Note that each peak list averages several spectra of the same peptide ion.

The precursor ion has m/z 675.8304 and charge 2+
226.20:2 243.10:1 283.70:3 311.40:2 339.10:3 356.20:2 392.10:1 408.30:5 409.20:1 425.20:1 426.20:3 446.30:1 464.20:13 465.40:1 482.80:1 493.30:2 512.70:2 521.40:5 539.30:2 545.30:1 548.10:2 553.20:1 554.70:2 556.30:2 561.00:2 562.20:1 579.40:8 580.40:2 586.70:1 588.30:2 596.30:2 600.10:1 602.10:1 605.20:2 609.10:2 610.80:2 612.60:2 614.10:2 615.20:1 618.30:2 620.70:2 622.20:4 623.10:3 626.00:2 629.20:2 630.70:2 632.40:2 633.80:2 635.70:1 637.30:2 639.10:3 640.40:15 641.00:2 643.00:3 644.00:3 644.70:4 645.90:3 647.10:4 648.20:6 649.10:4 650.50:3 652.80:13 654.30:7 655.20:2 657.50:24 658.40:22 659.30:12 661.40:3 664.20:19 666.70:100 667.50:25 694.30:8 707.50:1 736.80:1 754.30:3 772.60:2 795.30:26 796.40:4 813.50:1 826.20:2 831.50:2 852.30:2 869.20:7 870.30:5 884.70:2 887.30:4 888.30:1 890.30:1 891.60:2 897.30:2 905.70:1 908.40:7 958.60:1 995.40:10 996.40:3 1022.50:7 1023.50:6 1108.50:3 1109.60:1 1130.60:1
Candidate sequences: {"QNLSLTDDPYGK": "secure, 99%"}
Mods: none | Formula: C58H91N15O22 | Calculated monoisotopic mass: 1349.6463 Da | Bonds covered: 6 of 11 | From protein: Putative 2-hydroxyacid dehydrogenase C1773.17c (SPBC1773.17c, O94574) | Protein positions: 149-160 | Organism: Schizosaccharomyces pombe
Fragment assignments: b3-NH3 = 339.10, b3 = 356.20, b4-NH3 = 426.20, y4 = 464.20, y4 13C = 465.40, b6-NH3 = 640.40, b6 = 657.50, parent-H2O++ = 666.70, y6 = 694.30, b7-H2O = 754.30, y7 = 795.30, y7 13C = 796.40, b8 = 887.30, b8 13C = 888.30, y8 = 908.40, y9 = 995.40, y9 13C = 996.40, y10 = 1108.50, y10 13C = 1109.60

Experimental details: This sample is of Schizosaccharomyces pombe origin. Fragmentation used: CID. Low-resolution MS/MS; allow 0.5 m/z on fragment masses.